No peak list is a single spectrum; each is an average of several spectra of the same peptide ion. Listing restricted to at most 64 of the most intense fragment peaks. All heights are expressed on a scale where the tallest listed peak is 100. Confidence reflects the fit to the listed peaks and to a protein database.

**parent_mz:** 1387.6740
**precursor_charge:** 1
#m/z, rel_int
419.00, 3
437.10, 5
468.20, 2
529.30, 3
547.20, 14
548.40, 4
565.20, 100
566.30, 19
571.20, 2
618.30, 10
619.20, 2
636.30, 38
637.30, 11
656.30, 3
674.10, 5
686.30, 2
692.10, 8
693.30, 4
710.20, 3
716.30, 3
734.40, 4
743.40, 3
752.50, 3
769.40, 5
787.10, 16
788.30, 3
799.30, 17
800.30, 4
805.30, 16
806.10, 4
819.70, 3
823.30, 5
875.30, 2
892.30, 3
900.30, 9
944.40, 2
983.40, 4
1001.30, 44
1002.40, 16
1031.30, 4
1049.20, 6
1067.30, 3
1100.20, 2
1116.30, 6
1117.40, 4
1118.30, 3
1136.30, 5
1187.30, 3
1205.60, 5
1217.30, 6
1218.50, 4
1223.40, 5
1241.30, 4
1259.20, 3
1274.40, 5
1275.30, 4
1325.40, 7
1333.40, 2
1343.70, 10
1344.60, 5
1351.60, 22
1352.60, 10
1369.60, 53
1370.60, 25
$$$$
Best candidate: IGTDTTYAPFSSK
P(correct): 0.99
Modified residues: none | Theoretical neutral mass: 1386.6667 Da | Bonds covered: 5 of 12 | Source protein: Lysine/arginine/ornithine-binding periplasmic protein (argT, P09551) | Species: Escherichia coli | Residues whose order the peaks leave open: I1-D4, P9-K13
Explained peaks: y5-H2O at 547.20 | y5 at 565.20 | y5 13C at 566.30 | y6-H2O at 618.30 | y6-H2O 13C at 619.20 | y6 at 636.30 | y6 13C at 637.30 | y7 at 799.30 | y7 13C at 800.30 | b8-H2O at 805.30 | y8 at 900.30 | y9 at 1001.30 | y9 13C at 1002.40 | p-H2O at 1369.60

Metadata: The sample originates from Escherichia coli. How were the ions fragmented? By CID. Fragments were measured at unit resolution, so match them within 0.5 m/z.